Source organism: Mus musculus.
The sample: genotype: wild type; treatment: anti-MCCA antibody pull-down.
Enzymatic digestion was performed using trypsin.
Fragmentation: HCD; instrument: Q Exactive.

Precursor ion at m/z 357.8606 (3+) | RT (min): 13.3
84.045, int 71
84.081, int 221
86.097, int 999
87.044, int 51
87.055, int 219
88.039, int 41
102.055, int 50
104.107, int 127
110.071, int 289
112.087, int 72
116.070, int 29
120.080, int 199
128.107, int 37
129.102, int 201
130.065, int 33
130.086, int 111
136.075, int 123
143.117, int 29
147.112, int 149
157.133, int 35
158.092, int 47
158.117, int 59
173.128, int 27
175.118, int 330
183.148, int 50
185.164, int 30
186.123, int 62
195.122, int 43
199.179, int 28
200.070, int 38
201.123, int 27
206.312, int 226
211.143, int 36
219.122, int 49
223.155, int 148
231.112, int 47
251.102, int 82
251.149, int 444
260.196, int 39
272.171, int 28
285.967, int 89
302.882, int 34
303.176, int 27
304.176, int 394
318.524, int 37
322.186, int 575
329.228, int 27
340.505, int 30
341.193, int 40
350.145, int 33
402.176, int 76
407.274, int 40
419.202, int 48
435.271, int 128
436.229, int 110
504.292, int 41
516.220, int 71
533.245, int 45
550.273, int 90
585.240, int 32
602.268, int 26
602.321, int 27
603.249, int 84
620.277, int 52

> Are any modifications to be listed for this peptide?
None.

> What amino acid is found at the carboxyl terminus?
That is arginine (R).

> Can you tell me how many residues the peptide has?
9 residues in total.

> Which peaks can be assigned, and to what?
175.118 [y1]; 436.229 [y3]; 550.273 [y4]; 251.149 [b2]; 322.186 [b3]; 435.271 [b4]; 158.092 [y1-NH3]; 419.202 [y3-NH3]; 533.245 [y4-NH3]; 620.277 [y5-NH3]; 304.176 [b3-H2O]; 504.292 [b5-H2O]; 223.155 [a2]; 407.274 [a4]; 173.128 [internal LS-CO]; 201.123 [internal LS]; 86.097 [imm L/I]; 87.055 [imm N]; 110.071 [imm H]; 112.087 [imm R-NH3]; 120.080 [imm F]

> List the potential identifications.
HLALSNNFR
Estimated probability: 0.99
Lower-ranked matches: none found

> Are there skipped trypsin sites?
Missed cleavages: none.

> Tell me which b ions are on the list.
b2, b3 and b4.

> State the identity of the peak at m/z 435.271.
The peak at m/z 435.271 is b4: the first 4 residues (HLAL), charge 1+.

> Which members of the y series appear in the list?
y1, y3 and y4.